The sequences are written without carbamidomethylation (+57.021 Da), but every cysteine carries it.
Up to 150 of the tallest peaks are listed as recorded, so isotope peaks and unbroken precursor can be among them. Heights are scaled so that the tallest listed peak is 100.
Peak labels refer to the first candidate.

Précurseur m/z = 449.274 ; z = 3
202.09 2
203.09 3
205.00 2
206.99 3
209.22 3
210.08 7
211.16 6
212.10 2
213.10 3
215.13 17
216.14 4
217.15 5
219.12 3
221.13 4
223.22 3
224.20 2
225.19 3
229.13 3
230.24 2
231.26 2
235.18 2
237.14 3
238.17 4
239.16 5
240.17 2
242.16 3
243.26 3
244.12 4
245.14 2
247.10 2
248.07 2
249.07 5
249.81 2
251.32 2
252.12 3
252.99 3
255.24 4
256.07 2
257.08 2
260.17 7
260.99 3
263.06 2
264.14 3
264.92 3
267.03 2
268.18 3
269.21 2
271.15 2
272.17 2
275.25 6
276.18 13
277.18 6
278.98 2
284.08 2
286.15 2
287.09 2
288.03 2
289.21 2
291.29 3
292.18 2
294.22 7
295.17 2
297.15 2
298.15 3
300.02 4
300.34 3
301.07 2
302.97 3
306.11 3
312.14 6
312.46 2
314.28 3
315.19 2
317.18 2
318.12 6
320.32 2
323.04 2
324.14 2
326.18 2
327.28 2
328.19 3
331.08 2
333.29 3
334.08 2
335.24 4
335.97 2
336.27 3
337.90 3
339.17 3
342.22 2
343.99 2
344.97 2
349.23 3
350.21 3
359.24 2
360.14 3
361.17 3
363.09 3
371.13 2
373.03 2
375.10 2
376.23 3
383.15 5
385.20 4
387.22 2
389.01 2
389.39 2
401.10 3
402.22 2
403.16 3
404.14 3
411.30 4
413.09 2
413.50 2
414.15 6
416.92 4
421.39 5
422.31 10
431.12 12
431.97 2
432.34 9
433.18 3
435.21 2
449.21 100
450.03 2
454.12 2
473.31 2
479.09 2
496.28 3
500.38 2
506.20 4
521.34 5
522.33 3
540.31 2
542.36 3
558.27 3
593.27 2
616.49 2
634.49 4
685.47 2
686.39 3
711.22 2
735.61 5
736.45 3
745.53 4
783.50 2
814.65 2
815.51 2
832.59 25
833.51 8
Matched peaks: 275.25 y2; 422.31 y3; 521.34 y4; 634.49 y5; 832.59 y7; 416.92 y7 2+; 473.31 y8 2+; 215.13 b2; 272.17 b3; 616.49 y5-H2O; 496.28 b5-H2O; 833.51 y7 isotope
Likeliest peptide: TLGEIPTLVFKK
Confidence in the match: 99%
Calculated mass: 1344.8017 Da
Source protein: Uncharacterized protein KIAA0232 (KIAA0232, Q92628)
Position in protein: 773-784
Taxon: Homo sapiens
Observed mass: 1344.800 Da

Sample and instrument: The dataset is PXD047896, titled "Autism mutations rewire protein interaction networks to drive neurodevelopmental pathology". The sample analysed here came from Homo sapiens. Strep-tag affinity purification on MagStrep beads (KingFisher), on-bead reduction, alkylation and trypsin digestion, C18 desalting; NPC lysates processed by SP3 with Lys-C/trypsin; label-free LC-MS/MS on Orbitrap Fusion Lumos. Recorded for this sample: method: Orbitrap Fusion Lumos, label-free. The proteins had been digested by trypsin. Fragmentation was carried out by HCD. MS2 resolution: low (0.5 m/z tolerance).